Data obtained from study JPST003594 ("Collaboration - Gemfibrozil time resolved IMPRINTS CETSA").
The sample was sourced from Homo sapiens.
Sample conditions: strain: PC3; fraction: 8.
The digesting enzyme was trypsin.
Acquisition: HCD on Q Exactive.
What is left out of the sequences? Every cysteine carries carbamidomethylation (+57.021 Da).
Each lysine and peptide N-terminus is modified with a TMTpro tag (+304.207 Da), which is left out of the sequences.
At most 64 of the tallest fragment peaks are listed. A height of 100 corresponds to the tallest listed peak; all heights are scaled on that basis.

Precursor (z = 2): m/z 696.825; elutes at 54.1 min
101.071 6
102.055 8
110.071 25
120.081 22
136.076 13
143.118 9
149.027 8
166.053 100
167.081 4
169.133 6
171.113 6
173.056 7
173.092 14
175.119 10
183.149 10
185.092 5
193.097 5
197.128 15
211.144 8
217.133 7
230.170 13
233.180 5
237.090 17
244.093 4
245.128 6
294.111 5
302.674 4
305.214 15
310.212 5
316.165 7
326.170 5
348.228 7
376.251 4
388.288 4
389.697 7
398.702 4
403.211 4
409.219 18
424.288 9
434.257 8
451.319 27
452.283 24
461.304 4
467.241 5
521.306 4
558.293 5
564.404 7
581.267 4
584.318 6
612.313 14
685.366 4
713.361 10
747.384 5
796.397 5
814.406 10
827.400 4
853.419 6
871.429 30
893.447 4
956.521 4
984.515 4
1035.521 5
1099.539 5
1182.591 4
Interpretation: FCTTGIDGAM(ox)
Probability correct: 0.99
Modified residues: oxidation on M10 | Formula: C52[13C]7H94N12[15N]2O20S2 | Calculated mass: 1391.6386 Da | Share of listed intensity explained: 53% | Source protein: Actin-related protein 2/3 complex subunit 1A (ARPC1A, Q92747) | Location: 343-352 | Measured neutral mass: 1391.635 Da | Termini: one end was not made by the enzyme | Residues whose order the peaks leave open: none
Assignments:
  102.06 y1-CH4SO
  120.08 imm. F
  143.12 GI-CO internal
  166.05 y1
  171.11 GI internal
  173.06 DG internal
  173.09 y2-CH4SO
  237.09 y2
  244.09 DGA internal
  294.11 y3
  305.21 whole tag
  424.29 a1
  452.28 b1
  584.32 a2
  612.31 b2
  685.37 a3
  713.36 b3
  796.40 b4-H2O
  814.41 b4
  853.42 b5-H2O
  871.43 b5
  956.52 a6
  984.52 b6
  1099.54 b7